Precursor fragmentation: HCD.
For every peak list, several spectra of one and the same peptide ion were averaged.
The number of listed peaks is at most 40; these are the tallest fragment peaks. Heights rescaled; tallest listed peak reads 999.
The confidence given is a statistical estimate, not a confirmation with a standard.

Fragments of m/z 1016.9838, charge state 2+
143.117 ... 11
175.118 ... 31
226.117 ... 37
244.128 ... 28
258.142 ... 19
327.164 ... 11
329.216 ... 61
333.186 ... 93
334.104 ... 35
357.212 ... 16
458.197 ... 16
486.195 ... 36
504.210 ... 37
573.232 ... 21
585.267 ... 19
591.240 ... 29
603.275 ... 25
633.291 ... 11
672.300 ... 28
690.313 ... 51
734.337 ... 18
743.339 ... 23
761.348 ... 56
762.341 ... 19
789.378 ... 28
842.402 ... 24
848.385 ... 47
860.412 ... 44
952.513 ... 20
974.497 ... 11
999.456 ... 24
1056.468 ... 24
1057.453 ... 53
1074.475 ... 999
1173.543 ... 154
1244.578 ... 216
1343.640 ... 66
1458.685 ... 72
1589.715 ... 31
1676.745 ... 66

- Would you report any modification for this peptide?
  Negative.

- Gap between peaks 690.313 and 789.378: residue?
  Taking the difference yields 99.065, in agreement with valine (V), residue mass 99.068.

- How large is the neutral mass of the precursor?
  M = (m/z − 1.00728) × 2 = 2031.953 Da.

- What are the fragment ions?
  y1 at 175.118 | y3 at 333.186 | y6 at 633.291 | y7 at 734.337 | y8 at 848.385 | y10 at 1074.475 | y11 at 1173.543 | y12 at 1244.578 | y13 at 1343.640 | y14 at 1458.685 | y15 at 1589.715 | y16 at 1676.745 | b3 at 244.128 | b4 at 357.212 | b7 at 690.313 | b8 at 789.378 | b9 at 860.412 | y10-H2O at 1056.468 | y10-NH3 at 1057.453 | b3-H2O at 226.117 | b7-H2O at 672.300 | b9-H2O at 842.402 | a4 at 329.216 | int(SGI) at 258.142 | int(SMD) at 334.104

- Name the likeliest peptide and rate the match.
  1. VSGISMDVAVPENTGQDSAR - 99%